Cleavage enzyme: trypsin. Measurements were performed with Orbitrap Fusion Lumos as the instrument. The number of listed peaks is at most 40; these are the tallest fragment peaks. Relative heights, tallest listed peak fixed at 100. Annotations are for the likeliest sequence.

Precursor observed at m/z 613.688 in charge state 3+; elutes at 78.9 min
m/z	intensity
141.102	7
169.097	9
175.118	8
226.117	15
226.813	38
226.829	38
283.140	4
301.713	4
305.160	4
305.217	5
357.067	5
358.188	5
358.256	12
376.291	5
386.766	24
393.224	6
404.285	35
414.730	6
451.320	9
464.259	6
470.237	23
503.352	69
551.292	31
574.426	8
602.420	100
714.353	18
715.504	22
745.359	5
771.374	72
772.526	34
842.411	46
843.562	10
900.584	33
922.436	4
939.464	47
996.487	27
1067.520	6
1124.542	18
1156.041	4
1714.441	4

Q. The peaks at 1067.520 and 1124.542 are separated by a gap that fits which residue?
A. The two peaks differ by 57.022; this matches glycine (G), residue mass 57.021.

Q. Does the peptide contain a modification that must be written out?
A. Yes, it carries a TMTpro tag on the N-terminus.

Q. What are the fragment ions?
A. 175.12 = y(1); 393.22 = y(3); 464.26 = y(4); 551.29 = y(5); 714.35 = y(6); 771.37 = y(7); 842.41 = y(8); 939.46 = y(9); 470.24 = y(9)(2+); 996.49 = y(10); 1067.52 = y(11); 1124.54 = y(12); 404.29 = b(1); 503.35 = b(2); 602.42 = b(3); 715.50 = b(4); 772.53 = b(5); 843.56 = b(6); 900.58 = b(7); 305.16 = y(2)-NH3; 922.44 = y(9)-NH3; 376.29 = a(1); 574.43 = a(3); 141.10 = int PA-CO; 169.10 = int PA; 226.12 = int AGP; 283.14 = int GAGP

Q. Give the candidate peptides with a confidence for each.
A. (+304.21)-VVVLGAGPAGYSAAFR [99%]

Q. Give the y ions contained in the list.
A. y1, y3, y4, y5, y6, y7, y8, y9, y10, y11 and y12.

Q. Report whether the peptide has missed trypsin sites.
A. No site was missed.

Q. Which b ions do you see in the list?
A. b1, b2, b3, b4, b5, b6 and b7.